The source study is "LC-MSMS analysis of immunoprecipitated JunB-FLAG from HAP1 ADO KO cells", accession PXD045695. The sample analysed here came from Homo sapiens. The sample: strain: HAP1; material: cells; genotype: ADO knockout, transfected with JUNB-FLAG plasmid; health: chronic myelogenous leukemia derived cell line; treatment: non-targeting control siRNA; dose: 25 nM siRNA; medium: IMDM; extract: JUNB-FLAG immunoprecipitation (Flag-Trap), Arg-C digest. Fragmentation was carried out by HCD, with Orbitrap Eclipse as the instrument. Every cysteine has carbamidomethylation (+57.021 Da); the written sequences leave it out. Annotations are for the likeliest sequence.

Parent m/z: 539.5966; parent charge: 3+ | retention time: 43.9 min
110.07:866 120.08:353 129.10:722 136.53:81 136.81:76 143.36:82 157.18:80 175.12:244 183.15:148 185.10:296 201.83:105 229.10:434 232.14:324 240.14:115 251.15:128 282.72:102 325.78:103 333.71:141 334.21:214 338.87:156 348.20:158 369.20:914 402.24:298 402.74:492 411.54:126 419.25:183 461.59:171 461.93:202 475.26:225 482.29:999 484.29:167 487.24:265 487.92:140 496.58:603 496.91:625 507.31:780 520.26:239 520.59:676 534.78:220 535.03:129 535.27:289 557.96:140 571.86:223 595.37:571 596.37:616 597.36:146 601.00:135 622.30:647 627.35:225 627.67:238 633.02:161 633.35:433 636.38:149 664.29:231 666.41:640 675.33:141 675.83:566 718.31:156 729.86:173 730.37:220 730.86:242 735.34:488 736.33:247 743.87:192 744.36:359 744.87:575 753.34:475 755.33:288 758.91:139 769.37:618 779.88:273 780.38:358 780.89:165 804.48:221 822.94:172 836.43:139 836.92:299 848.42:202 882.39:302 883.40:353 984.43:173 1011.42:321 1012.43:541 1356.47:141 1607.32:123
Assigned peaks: F immonium = 120.08, y1 = 175.12, b2-H2O = 240.14, y4 = 535.27, y5 = 622.30, b5 = 664.29, b6-NH3 = 718.31, b6 = 735.34, y12-NH3(2+) = 736.33, y6 = 769.37, b7 = 848.42
Interpretation: KEYENALFSCISR
Posterior probability: 90%
Other possibilities: nothing close
Molecular formula: C70H109N19O23S
Error: +0.9 ppm
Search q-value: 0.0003
Protein match: Reversion-inducing cysteine-rich protein with Kazal motifs (RECK, O95980)
Position in protein: 132-144
Organism: Homo sapiens
Residues whose order the peaks leave open: K1-N5, C10-S12